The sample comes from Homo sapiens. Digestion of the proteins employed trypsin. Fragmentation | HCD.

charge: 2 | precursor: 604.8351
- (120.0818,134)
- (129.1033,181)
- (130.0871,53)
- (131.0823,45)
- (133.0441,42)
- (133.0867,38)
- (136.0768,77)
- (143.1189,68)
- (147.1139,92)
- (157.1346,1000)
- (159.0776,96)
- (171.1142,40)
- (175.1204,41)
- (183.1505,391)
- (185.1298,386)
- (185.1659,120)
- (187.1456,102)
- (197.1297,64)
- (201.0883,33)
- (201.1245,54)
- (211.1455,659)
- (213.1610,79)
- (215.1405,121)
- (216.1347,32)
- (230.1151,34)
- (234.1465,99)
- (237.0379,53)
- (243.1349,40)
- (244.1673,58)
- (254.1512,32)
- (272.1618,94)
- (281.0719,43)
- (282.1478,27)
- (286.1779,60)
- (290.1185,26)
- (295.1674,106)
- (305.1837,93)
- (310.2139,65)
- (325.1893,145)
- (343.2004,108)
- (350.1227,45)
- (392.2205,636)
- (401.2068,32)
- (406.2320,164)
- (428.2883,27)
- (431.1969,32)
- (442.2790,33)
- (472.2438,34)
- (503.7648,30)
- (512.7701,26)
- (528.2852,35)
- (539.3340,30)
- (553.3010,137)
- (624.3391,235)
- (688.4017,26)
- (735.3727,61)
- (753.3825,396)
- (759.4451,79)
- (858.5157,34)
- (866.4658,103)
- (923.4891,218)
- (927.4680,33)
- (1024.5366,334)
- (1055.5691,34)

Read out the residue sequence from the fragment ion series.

The neutral mass is 1207.656 Da for the 2+ precursor at m/z 604.8351.

Starting from water plus a proton (19.018), the y series reads from the C-terminus:
y1 147.1139: +128.0961 = K
y2 234.1465: +87.0326 = S
y3 305.1837: +71.0372 = A
y4 406.2320: +101.0483 = T
y5 553.3010: +147.0690 = F
y6 624.3391: +71.0381 = A
y7 753.3825: +129.0434 = perhaps E
y8 866.4658: +113.0833 = L/I
y9 923.4891: +57.0233 = G
y10 1024.5366: +101.0475 = T
From: last y ion; to: whole peptide (MH+); difference: 184.13 = maybe A + L/I; order not shown

b-ion ladder, read starting at the N-terminus, from a single proton (1.007):
b2 185.1298: +184.1225 = maybe A + L/I; order not shown
b3 286.1779: +101.0481 = T
b4 343.2004: +57.0225 = G

That gives <gap 184.1225>TGL<gap 129.0434>AFTASK; these steps do not settle the rest. L is written for L/I.

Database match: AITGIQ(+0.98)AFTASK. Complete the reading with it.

Gap 184.1225 -> AI (184.121)
Gap 129.0434 -> Q(+0.98) (129.043)
Calculated mass 1207.645 Da; observed 1207.656 Da.

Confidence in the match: high, 99%
Fragment annotation: 120.0818 (Imm-F), 129.1033 (y1-H2O+), 130.0871 (y1-NH3+), 131.0823 (internal TG-CO), 143.1189 (internal GI-CO), 147.1139 (y1+), 157.1346 (a2+), 159.0776 (internal TG), 171.1142 (internal GI), 185.1298 (b2+), 187.1456 (internal IT-CO), 197.1297 (internal IT-H2O), 201.0883 (internal Q(+0.98)A), 215.1405 (internal IT), 216.1347 (y2-H2O+), 234.1465 (y2+), 243.1349 (internal IQ(+0.98)), 254.1512 (internal ITG-H2O), 272.1618 (internal ITG), 286.1779 (b3+), 305.1837 (y3+), 325.1893 (b4-H2O+), 343.2004 (b4+), 401.2068 (internal TGIQ(+0.98)), 406.2320 (y4+), 503.7648 (y10-H2O++), 512.7701 (y10++), 553.3010 (y5+), 624.3391 (y6+), 735.3727 (y7-H2O+), 753.3825 (y7+), 866.4658 (y8+), 923.4891 (y9+), 1024.5366 (y10+)